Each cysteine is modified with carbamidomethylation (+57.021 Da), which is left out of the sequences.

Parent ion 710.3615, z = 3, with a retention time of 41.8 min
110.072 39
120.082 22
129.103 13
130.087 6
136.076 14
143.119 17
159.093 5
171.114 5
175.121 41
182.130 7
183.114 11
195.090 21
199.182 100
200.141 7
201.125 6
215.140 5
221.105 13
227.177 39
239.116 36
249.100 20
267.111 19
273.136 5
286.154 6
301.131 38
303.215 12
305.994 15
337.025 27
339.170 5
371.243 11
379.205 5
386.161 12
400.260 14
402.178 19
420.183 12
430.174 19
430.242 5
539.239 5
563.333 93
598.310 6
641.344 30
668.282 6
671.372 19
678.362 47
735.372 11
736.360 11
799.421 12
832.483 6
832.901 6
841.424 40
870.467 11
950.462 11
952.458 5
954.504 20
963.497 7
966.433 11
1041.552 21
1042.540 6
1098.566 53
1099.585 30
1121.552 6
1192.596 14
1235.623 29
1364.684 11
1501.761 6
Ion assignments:
y1: 175.12
y4: 563.33
y5: 678.36
y6: 841.42
y7: 954.50
y8: 1041.55
y9: 1098.57
y10: 1235.62
y11: 1364.68
y13++: 832.90
b2: 227.18
y2-NH3: 286.15
a2: 199.18
int SL-H2O: 183.11
int HG: 195.09
int SL: 201.13
int IT: 215.14
int TH-H2O: 221.11
int TH: 239.12
int HE-H2O: 249.10
int HE: 267.11
int HY-CO: 273.14
int HY: 301.13
int THY: 402.18
int YHE: 430.17
int THYH: 539.24
H immonium: 110.07
F immonium: 120.08
Y immonium: 136.08
Proposed sequence: LITHYHEHGSLYDFLQR (99%)
PTMs: none
Chemical formula: C98H141N27O27
Mass error: +6.4 ppm
Intensity explained: 67%
Cleavages seen: 11 of 16
Species: Homo sapiens
Measured neutral mass: 2128.063 Da
Order taken from the database: T3-H4, Y5-H6, F14-Q16

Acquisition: The sample was obtained from Homo sapiens. These are HCD spectra.